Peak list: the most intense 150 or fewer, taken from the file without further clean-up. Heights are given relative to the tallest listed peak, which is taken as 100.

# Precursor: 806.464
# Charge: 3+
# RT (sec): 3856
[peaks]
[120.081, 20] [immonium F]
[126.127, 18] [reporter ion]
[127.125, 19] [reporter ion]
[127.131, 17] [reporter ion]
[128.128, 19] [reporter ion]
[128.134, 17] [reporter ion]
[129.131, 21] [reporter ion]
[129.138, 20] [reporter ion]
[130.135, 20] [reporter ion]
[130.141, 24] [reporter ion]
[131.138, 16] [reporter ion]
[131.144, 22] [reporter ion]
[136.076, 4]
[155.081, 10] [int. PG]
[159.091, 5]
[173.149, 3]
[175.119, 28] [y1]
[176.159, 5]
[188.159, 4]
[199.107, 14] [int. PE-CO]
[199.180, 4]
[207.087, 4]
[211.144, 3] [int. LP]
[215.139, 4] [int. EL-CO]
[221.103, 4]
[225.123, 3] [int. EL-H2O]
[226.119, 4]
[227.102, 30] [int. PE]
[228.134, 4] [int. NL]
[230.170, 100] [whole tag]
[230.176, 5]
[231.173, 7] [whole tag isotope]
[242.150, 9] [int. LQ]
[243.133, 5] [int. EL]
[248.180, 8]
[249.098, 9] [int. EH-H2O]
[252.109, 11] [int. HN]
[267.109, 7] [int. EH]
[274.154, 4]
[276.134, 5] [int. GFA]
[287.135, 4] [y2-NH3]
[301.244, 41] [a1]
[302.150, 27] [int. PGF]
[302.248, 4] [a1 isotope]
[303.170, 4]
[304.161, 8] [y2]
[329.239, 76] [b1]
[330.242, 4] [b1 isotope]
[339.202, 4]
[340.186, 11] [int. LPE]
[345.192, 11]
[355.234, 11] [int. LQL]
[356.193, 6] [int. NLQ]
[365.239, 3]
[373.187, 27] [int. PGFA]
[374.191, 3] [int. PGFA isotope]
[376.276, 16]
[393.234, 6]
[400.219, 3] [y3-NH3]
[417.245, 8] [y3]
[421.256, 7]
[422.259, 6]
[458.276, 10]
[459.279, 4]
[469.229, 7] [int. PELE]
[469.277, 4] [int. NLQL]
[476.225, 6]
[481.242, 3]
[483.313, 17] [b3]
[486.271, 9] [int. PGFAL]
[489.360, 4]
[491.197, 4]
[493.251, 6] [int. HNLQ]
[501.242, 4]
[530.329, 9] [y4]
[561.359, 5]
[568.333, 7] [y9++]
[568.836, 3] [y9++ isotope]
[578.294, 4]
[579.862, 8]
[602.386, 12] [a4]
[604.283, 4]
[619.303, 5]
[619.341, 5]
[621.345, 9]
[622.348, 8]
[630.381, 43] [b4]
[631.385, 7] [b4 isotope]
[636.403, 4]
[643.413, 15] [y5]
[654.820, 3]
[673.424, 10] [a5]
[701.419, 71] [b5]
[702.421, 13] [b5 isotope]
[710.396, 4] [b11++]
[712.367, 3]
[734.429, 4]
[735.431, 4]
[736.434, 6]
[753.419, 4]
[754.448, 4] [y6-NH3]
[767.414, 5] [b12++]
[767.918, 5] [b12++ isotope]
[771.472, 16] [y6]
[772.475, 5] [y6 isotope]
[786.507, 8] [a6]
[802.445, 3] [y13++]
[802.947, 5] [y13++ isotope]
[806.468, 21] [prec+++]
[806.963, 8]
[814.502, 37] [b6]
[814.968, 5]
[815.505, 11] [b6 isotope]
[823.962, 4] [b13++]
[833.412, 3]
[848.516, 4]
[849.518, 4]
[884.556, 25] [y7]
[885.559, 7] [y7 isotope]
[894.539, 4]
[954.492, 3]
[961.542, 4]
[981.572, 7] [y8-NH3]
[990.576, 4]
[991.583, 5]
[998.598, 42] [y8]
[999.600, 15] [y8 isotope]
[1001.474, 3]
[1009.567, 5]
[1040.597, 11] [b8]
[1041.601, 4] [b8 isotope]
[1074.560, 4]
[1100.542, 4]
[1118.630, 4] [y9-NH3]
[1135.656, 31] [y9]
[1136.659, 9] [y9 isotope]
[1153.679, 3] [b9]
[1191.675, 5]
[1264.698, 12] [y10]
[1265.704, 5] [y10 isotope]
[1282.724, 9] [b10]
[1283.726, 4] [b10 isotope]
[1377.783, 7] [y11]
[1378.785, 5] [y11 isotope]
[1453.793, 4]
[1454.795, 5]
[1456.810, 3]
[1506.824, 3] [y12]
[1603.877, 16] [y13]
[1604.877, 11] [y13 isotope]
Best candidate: [TMT6plex]-VPGFALPELEHNLQLLIER
P(correct): 0.99
Other candidates: -
Modified residues: a TMT 6/10/11-plex tag on the N-terminus; Chemical formula: C109[13C]4H182N27[15N]O30; Calculated mass: 2416.3681 Da; Matched intensity: 81%; Cleavages seen: 17 of 18; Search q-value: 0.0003; From protein: Tuftelin-interacting protein 11 (Tfip11, Q5U2Y6); Location: 312-330; Species: Rattus norvegicus; Residues the ladder does not order: P2-G3

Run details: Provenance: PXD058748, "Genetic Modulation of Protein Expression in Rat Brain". Organism: Rattus norvegicus. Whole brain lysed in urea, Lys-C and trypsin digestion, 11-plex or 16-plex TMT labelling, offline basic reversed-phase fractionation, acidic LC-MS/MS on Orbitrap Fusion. Enzyme used for proteolysis: trypsin. Instrument and fragmentation method: Orbitrap Fusion, HCD.